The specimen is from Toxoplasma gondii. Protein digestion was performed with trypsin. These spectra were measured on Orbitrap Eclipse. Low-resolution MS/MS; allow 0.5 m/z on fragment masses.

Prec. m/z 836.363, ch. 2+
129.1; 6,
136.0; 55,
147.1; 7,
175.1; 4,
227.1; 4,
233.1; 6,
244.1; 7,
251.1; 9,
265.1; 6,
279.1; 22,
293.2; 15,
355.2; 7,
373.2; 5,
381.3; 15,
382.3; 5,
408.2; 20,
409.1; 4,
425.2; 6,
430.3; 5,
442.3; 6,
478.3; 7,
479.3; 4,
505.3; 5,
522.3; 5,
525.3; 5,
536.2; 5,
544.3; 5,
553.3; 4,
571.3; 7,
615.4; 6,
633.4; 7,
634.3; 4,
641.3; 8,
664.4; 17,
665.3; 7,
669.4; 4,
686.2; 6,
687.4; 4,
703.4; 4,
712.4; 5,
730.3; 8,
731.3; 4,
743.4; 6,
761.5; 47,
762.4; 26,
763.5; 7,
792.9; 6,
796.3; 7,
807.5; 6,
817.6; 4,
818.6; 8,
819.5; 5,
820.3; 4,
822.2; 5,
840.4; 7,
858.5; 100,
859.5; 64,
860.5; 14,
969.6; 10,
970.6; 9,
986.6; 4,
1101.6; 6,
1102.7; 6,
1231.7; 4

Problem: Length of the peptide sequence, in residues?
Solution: Its length is 14 residues.

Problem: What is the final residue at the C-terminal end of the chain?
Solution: Lysine (K)

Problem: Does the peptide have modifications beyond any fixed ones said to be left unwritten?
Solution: No reportable modification.

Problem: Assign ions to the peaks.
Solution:
147.1 y1+
381.3 y3+
664.4 y6+
761.5 y7+
858.5 y8+
986.6 y9+
1101.6 y10+
279.1 b2+
442.3 b3+
571.3 b4+
686.2 b5+
129.1 y1-H2O+
743.4 y7-H2O+
840.4 y8-H2O+
969.6 y9-NH3+
553.3 b4-H2O+
796.3 b6-H2O+
251.1 a2+
382.3 y3+ M+1
665.3 y6+ M+1
762.4 y7+ M+1
859.5 y8+ M+1
1102.7 y10+ M+1

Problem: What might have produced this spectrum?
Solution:
1. YDYEDQPPPGEYAK: 0.99

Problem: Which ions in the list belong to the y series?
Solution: y1, y3, y6, y7, y8, y9 and y10.